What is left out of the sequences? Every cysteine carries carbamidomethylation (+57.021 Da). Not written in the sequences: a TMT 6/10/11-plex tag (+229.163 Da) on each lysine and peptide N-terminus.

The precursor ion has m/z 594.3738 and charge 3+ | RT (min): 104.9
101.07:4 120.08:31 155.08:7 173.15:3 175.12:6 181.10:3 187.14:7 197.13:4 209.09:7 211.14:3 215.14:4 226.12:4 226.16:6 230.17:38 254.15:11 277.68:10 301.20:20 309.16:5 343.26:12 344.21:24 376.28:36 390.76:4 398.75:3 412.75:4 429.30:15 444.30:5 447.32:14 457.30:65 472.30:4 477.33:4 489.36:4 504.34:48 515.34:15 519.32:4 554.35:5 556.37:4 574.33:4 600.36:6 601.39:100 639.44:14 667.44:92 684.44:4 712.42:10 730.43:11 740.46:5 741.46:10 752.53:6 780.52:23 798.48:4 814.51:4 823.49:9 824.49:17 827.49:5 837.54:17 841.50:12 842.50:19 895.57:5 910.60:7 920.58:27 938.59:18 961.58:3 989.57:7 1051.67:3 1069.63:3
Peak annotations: [(601.39, "y4+"), (667.44, "b4+"), (457.30, "b2+"), (504.34, "y3+"), (230.17, "tag ion"), (376.28, "y1+"), (920.58, "b7-H2O+"), (344.21, "b1+"), (780.52, "b5+"), (301.20, "y4++"), (938.59, "b7+"), (837.54, "b6+"), (429.30, "a2+"), (639.44, "a4+"), (447.32, "y2+"), (730.43, "y5+"), (712.42, "y5-H2O+"), (910.60, "a7+"), (187.14, "int. TI-CO"), (155.08, "int. PG"), (752.53, "a5+"), (554.35, "b3+"), (197.13, "int. TI-H2O"), (215.14, "int. TI"), (226.12, "int. PGA"), (1051.67, "b8+"), (211.14, "int. LP")]
Call: NLPLIGTIEPGAK - almost certain, 99%
Mods: only the fixed ones
Error: +7.4 ppm
Matched intensity: 70%
Cleavages seen: 12 of 12
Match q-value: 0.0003
Species: Desulfitobacterium hafniense
Precursor neutral mass: 1780.100 Da
Cleavage: one end was not made by the enzyme
Order taken from the database: none

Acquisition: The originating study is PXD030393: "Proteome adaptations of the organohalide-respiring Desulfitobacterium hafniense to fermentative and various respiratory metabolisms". Taxon: Desulfitobacterium hafniense DCB-2. Experimental condition: strain: DCB-2; material: cells; extract: OFF-Gel peptide fraction; fraction: 07. The protease here was trypsin. Instrument: Orbitrap Fusion Lumos (fragmentation by HCD).